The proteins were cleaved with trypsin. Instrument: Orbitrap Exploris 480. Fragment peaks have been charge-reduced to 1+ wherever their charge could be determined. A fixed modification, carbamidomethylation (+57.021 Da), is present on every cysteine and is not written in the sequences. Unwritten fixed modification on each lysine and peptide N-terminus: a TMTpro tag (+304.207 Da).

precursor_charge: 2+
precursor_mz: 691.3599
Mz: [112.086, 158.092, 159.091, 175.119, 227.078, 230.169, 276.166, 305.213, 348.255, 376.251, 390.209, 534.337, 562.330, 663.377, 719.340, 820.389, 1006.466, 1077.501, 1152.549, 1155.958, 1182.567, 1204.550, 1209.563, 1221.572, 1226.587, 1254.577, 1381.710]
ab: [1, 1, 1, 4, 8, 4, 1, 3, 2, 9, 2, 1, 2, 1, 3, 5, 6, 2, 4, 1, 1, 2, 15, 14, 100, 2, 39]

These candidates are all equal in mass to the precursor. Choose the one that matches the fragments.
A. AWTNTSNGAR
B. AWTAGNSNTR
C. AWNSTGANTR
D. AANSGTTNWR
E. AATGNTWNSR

B
Per candidate, the matched b and y ions number 7 for A, 9 for B, 7 for C, 3 for D and 3 for E.

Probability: 0.99
Ion assignments:
- prec, 1381.710
- b1, 376.251
- y9, 1006.466
- y8, 820.389
- y1, 175.119
- y7, 719.340
- whole tag, 305.213
- a1, 348.255
- b2, 562.330
- y3, 390.209
- y1-NH3, 158.092
- b3, 663.377
- a2, 534.337
- immonium R-NH3, 112.086
- immonium W, 159.091
- y2, 276.166